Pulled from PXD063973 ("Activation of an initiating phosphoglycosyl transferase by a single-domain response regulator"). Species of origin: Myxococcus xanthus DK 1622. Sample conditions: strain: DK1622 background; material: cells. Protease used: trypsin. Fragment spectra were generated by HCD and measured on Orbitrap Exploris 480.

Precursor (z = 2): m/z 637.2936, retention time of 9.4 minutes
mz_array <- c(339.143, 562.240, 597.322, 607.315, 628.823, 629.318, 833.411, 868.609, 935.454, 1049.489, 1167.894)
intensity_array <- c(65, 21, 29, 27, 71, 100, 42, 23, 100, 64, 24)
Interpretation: SHNPYEDNGIK
ID confidence: low
Assignments: y8 at 935.454, y9 at 1049.489, b3 at 339.143